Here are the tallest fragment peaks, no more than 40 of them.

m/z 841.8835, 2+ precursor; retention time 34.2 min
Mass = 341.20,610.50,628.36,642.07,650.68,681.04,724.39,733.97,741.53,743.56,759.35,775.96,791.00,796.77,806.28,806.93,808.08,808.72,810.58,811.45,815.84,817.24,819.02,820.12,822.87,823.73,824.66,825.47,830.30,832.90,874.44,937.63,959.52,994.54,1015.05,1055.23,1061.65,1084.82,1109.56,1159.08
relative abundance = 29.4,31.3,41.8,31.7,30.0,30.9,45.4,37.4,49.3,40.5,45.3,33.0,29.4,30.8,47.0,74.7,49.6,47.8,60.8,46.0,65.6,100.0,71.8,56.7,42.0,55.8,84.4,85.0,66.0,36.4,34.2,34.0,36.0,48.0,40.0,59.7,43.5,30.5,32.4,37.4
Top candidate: SAGEDNDGPVLTDEQK[+8.0142] [fairly high]
Mods: a heavy SILAC label on K16
Chemical formula: C61[13C]6H107N17[15N]2O31
Calculated monoisotopic mass: 1681.7522 Da
Mass error: +0.1 ppm
Intensity explained: 13%
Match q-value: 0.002
Source protein: ADP-ribosylation factor-like protein 6-interacting protein 4 (Arl6ip4, Q9JM93)
Protein positions: 140-155
Protein's organism: Mus musculus
Precursor neutral mass: 1681.752 Da
Peaks accounted for: 628.36 (y5), 741.53 (y6), 832.90 (p-H2O 2+), 937.63 (y8), 994.54 (y9), 1109.56 (y10)

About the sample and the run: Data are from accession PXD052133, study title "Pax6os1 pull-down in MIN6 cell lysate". Species of origin: Mus musculus. Sample conditions: strain: MIN6; material: cell lysate; treatment: RNA pull-down; bait: Pax6os1 (heavy) mixed with Slc16a1 3' UTR control (light). Digest: trypsin. The peptide ions were fragmented by CID; the mass spectrometer was Orbitrap Fusion. Low-resolution MS/MS; allow 0.5 m/z on fragment masses.